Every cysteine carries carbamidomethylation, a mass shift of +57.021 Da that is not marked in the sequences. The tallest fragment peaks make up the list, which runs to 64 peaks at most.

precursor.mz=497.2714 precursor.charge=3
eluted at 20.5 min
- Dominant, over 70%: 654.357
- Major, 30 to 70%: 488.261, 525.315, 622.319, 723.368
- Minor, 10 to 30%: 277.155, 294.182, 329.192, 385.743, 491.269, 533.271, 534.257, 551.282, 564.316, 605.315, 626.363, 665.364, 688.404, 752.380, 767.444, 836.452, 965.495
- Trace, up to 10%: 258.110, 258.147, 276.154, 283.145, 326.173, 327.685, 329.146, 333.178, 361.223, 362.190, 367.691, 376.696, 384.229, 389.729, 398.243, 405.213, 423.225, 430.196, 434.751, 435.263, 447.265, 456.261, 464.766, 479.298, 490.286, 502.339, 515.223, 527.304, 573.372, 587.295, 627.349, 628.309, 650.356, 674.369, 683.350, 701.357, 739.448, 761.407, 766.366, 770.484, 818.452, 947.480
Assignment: ARTPVELTAQEFK
ID confidence: confident, 99%
Other possibilities: none
Mods: none
Error: -0.9 ppm
Order taken from the database: A1-T3, P4-V5, F12-K13
Peak labels: {"QE internal": 258.11, "y2-NH3": 277.16, "y2": 294.18, "PVE internal": 326.17, "b6^2": 327.69, "AQE internal": 329.15, "b3": 329.19, "y6^2": 362.19, "b7^2": 384.23, "y3-H2O": 405.21, "y3": 423.23, "TAQE internal": 430.20, "b8^2": 434.75, "precursor-H2O^3": 491.27, "b5": 525.32, "y4-H2O": 533.27, "y4-NH3": 534.26, "y4": 551.28, "y5": 622.32, "a6": 626.36, "b6": 654.36, "y6": 723.37, "a7": 739.45, "b7": 767.44, "y7-H2O": 818.45, "y7": 836.45, "y8-H2O": 947.48, "y8": 965.50}
Another precursor seems to contribute: RAEVASSVDATLLR [z=3] - y4 502.34, y5 573.37, y6 688.40, b7 701.36

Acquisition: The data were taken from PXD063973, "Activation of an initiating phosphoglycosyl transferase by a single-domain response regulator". Taxon: Myxococcus xanthus DK 1622. Recorded for this sample: strain: DK1622 background; material: cells. Cleaved with trypsin. Fragmentation: HCD; instrument: Orbitrap Exploris 480.